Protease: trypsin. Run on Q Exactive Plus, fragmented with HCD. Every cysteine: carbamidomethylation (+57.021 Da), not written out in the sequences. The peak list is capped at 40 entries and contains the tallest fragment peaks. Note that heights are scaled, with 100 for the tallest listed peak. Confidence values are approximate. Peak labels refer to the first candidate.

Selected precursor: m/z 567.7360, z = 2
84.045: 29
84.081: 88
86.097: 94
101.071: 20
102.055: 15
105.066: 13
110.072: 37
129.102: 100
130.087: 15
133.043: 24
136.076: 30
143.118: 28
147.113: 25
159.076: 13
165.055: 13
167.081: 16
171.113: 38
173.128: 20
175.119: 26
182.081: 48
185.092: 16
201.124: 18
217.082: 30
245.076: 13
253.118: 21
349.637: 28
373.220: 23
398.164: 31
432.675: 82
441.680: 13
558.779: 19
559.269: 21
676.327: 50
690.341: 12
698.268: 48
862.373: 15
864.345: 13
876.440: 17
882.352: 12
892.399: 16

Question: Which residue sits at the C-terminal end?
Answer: Tyrosine, Y.

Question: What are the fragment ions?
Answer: 182.081: y1 +Y | 253.118: y2 +A | 698.268: b5 | 349.637: b5++ | 398.164: b6++ +P | 882.352: b7 +S | 441.680: b7++ | 864.345: b7-H2O | 432.675: b7-H2O++ | 84.045: Imm-E-H2O | 102.055: Imm-E | 110.072: Imm-H | 133.043: Imm-C(cam) | 136.076: Imm-Y

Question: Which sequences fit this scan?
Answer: RHCDEPSAY - very strong

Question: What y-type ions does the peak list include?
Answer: y1 and y2.